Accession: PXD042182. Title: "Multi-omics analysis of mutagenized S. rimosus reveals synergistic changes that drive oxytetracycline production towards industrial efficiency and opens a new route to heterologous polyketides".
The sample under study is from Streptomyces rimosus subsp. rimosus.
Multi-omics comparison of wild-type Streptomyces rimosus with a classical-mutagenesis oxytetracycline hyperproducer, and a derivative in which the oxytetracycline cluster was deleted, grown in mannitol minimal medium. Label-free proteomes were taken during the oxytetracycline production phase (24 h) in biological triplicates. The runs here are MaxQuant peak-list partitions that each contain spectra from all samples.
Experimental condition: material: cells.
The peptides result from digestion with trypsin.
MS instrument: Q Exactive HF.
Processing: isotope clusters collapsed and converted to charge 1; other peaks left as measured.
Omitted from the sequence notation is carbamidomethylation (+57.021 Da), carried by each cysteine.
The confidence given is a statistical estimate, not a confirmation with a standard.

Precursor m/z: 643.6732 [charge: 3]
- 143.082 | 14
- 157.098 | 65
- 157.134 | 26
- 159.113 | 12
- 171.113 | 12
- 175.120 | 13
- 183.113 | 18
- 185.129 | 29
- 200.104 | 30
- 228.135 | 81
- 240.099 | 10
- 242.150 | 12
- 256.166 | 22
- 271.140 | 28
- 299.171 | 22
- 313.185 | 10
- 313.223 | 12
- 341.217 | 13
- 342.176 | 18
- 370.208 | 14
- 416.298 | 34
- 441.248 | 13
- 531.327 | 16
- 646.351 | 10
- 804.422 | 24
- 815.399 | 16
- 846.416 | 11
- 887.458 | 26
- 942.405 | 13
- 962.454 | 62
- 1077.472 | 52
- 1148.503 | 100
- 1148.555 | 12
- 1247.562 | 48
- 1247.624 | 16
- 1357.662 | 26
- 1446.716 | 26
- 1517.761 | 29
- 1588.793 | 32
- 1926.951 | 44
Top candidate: GVALAAAQVADGTSADDLRK
Confidence in the match: secure
Monoisotopic mass: 1927.9963 Da
Matched intensity: 49%
Protein: Alanine--tRNA ligase (alaS2, A0ABY3ZA84)
Protein's organism: Streptomyces rimosus
Residues the ladder does not order: G1-V2, A7-Q8, A10-T13, S14-A15, L18-K20
Peak annotations: b2 157.098, b3 228.135, internal-ALA 256.166, internal-AAQ 271.140, internal-AQV 299.171, a4 313.223, b4 341.217, internal-AAAQ 342.176, internal-AAQV 370.208, y3 416.298, y4 531.327, y5 646.351, y7 804.422, y8-18 887.458, y11 1148.555, y12 1247.624, y13-18 1357.662, y14 1446.716, y15 1517.761, y16 1588.793